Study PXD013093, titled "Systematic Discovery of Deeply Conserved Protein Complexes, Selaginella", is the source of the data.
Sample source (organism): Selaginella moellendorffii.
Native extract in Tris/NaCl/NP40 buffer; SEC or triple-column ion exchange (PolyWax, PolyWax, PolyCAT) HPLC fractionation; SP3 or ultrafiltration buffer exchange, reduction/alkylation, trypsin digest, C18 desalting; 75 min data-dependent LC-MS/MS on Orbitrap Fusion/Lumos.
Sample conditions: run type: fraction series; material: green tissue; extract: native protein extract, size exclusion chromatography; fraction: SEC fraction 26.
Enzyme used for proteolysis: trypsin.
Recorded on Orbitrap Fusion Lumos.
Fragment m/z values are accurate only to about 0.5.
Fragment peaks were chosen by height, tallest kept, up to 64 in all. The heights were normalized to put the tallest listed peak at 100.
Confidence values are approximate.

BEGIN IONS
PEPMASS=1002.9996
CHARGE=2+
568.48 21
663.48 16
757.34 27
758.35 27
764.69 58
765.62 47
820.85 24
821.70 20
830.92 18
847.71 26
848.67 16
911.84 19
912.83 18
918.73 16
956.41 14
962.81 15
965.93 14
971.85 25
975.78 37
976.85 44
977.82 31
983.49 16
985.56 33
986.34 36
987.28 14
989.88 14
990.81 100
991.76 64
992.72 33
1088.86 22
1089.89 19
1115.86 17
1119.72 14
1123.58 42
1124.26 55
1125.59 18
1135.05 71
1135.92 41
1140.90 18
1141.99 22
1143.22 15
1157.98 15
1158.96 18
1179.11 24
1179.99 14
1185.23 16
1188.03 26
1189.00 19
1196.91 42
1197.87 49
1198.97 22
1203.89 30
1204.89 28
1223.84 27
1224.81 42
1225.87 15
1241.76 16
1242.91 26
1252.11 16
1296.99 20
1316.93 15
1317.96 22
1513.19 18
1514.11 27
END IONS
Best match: EESFPVLDLGAALNSSEAR [0.90]
Modified residues: none | Chemical formula: C86H137N23O32 | Calculated mass: 2003.9800 Da | Error: +2.3 ppm | Explained intensity: 3% | Bond coverage: 2 of 18 | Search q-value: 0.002
Marked peaks:
975.78 y10
663.48 y6